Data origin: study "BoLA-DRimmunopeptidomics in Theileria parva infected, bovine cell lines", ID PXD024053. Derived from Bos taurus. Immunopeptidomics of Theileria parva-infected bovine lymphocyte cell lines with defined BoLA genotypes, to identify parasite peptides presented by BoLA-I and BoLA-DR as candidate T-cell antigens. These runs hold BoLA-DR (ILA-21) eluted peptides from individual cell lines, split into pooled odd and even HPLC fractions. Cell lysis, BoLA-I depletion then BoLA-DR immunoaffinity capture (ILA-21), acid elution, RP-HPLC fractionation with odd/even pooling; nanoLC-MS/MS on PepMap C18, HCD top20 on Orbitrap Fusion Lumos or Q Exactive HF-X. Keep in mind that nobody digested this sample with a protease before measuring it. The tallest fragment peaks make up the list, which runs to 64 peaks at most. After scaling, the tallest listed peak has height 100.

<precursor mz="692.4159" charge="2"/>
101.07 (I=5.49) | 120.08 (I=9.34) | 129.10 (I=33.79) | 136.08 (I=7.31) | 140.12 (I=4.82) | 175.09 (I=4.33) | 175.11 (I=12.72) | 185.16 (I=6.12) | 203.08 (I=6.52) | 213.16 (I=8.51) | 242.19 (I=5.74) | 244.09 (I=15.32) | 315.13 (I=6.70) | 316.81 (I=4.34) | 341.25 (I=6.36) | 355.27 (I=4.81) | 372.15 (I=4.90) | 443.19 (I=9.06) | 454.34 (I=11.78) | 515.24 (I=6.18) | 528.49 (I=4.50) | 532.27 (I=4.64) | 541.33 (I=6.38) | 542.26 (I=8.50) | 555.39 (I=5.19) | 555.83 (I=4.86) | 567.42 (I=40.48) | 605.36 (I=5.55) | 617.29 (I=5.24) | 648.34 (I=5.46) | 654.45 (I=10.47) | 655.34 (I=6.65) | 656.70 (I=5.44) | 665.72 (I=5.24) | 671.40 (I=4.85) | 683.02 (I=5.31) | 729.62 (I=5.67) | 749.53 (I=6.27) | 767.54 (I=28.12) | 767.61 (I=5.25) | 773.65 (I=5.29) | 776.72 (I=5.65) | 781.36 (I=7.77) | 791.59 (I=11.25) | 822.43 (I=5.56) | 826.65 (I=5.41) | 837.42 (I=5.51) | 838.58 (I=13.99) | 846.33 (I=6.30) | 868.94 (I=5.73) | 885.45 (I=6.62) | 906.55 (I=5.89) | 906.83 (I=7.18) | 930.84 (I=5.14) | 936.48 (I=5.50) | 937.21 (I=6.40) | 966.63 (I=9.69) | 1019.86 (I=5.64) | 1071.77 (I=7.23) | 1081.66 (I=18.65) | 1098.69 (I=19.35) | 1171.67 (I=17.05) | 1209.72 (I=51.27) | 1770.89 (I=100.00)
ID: VLKILSLAQDQVG
Match probability: 0.99
Monoisotopic mass: 1382.8133 Da; Precursor error: +2.8 ppm; Bonds covered: 10 of 12; Precursor neutral mass: 1382.817 Da
Assignments: 101.07 immonium Q; 175.11 y2; 185.16 a2; 213.16 b2; 315.13 internal-AQD; 341.25 b3; 355.27 internal-LKI; 372.15 internal-QDQ; 443.19 internal-AQDQ; 454.34 b4; 541.33 b10 2+; 567.42 b5; 605.36 b11 2+; 617.29 y6; 654.45 b6; 749.53 b7-H2O; 767.54 b7; 838.58 b8; 966.63 b9; 1081.66 b10; 1171.67 y11; 1209.72 b11